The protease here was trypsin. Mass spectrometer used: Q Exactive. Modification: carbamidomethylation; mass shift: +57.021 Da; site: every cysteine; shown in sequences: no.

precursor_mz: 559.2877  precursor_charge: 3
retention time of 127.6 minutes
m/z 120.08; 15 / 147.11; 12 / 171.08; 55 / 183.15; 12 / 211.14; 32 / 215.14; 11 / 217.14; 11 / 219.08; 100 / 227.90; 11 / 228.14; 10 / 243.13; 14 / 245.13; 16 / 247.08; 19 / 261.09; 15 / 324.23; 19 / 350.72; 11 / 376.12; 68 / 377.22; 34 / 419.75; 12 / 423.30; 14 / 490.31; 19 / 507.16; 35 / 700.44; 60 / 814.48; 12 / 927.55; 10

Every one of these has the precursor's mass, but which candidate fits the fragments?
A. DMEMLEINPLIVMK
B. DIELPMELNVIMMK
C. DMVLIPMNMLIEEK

A, sequence DMEMLEINPLIVMK.

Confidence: 99%
Fragment annotation: 219.08 -> a2; 376.12 -> b3; 700.44 -> y6; 507.16 -> b4; 377.22 -> y3; 211.14 -> int(PL); 247.08 -> b2; 490.31 -> y4; 324.23 -> int(PLI); 245.13 -> int(ML); 261.09 -> int(ME); 423.30 -> int(PLIV); 243.13 -> int(LE); 147.11 -> y1; 814.48 -> y7; 183.15 -> int(PL-CO); 215.14 -> int(LE-CO); 350.72 -> y6++; 217.14 -> int(ML-CO); 927.55 -> y8; 228.14 -> int(IN)